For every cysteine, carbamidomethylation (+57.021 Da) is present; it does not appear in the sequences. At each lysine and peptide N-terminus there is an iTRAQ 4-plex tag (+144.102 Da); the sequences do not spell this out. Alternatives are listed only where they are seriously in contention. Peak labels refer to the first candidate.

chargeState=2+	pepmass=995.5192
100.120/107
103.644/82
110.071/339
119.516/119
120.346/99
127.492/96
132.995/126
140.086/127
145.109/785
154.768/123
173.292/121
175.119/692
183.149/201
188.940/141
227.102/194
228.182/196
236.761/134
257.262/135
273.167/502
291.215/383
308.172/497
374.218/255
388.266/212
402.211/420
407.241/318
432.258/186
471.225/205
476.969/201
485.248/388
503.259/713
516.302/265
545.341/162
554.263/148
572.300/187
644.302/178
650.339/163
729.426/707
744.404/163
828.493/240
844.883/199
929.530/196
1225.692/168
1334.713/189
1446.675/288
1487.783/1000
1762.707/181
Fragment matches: {"y1": 175.119, "y4": 432.258, "y5": 545.341, "y7": 729.426, "y8": 828.493, "y15": 1487.783, "y15++": 744.404, "b1": 273.167, "b2": 402.211, "b3": 503.259, "b3-H2O": 485.248, "a2": 374.218, "intact tag": 145.109}
Candidates:
1) QETPGPGSYTVPSLLGSR, probability 0.99
Calculated mass: 1989.0289 Da; Intensity explained: 50%; Cleavages seen: 8 of 17; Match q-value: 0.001; Organism: Mus musculus; Order taken from the database: P4-T10, P12-S13, L15-S17

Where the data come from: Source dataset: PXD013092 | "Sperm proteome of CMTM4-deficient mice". Species: Mus musculus. Conditions of this sample: material: sperm; itraq mix: Cmtm4 knockout and wild type. Peptides were generated by digestion with trypsin. Mass spectrometer used: Q Exactive.